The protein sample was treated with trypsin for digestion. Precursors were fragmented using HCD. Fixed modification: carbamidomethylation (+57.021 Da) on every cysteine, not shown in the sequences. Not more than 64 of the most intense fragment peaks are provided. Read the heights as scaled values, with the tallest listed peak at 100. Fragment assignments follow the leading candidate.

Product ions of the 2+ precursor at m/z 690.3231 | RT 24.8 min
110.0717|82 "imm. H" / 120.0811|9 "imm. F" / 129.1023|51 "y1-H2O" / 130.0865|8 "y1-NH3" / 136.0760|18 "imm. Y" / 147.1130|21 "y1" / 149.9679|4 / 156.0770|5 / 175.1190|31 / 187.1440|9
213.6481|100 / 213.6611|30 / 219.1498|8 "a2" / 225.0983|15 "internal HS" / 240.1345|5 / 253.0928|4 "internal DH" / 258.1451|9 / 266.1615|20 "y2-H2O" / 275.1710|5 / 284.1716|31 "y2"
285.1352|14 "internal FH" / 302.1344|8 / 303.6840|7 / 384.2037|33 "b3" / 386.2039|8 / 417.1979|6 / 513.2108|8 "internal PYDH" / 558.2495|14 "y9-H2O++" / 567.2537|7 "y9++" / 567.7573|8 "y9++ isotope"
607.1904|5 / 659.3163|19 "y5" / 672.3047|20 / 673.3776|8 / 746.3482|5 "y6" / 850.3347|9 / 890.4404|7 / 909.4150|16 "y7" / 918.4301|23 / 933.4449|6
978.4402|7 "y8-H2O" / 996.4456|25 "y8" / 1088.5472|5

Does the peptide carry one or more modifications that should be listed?
No reportable modification.

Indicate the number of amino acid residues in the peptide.
Its length is 11 residues.

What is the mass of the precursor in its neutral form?
1378.632 Da, calculated as (m/z − 1.00728) × 2.

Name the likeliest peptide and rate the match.
VFHSYSPYDHK - very high, 99%

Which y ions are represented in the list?
y1, y2, y5, y6, y7, y8 and y9.

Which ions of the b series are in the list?
b3.

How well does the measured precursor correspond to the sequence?
m/z calculated: 690.3226. Resulting error: +0.8 ppm.

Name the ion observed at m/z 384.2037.
m/z 384.2037 is b3: the first 3 residues (VFH), charge 1+.